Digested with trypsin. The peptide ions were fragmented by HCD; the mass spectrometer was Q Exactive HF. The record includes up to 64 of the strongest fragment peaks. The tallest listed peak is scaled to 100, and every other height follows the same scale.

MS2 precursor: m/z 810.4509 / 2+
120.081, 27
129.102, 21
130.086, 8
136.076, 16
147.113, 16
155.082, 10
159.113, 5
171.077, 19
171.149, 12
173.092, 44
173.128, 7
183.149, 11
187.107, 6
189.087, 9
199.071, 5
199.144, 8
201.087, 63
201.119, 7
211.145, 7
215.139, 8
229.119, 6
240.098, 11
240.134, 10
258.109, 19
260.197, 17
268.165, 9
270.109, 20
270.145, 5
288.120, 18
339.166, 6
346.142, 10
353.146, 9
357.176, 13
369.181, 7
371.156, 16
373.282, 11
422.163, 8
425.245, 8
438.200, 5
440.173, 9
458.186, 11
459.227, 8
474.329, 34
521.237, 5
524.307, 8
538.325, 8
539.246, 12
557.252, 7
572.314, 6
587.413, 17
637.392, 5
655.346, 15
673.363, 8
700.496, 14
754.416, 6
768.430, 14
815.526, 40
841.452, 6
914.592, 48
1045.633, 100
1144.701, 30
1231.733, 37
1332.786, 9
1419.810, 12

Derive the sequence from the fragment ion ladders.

Charge 2+ and m/z 810.4509 put the neutral mass of the precursor at 1618.887 Da.

y ladder, read from the C-terminal end, beginning with water plus a proton (19.018):
y1 147.113: +128.095 = K
y2 260.197: +113.084 = L/I
y3 373.282: +113.085 = L/I
y4 474.329: +101.047 = T
y5 587.413: +113.084 = L/I
y6 700.496: +113.083 = L/I
y7 815.526: +115.030 = D
y8 914.592: +99.066 = V
y9 1045.633: +131.041 = M
y10 1144.701: +99.068 = V
y11 1231.733: +87.032 = S
y12 1332.786: +101.053 = T
y13 1419.810: +87.024 = S
From the last y ion to the whole peptide (MH+): 200.08 = maybe A + E; order not shown

From the N-terminus, the b series, with one proton (1.007) as its origin:
b2 201.087: +200.080 = maybe A + E, or C + P; order not shown
b3 288.120: +87.033 = S

The steps fix <200.080>STSVMVDLLTLLK, where a mass stands for residues that they leave open. Each L may be isoleucine.

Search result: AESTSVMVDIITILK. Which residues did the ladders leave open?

200.080: AE, 200.080 by calculation
Its calculated mass is 1618.885 Da, and the precursor gives 1618.887.

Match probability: 99%
Fragment assignments:
y9	1045.633
b2	201.087
y8	914.592
a2	173.092
y7	815.526
y11	1231.733
y4	474.329
y10	1144.701
y1-18	129.102
b3-18	270.109
int ST-18	171.077
b3	288.120
y5	587.413
y2	260.197
y1	147.113
b4-18	371.156
y6	700.496
y13	1419.810
y3	373.282
b5-18	458.186
int MVD	346.142
y12	1332.786
int ST	189.087
y1-17	130.086
int MVDI	459.227
int IT	215.139
b6-18	557.252
int SV	187.107
int DI	229.119
int SV-28	159.113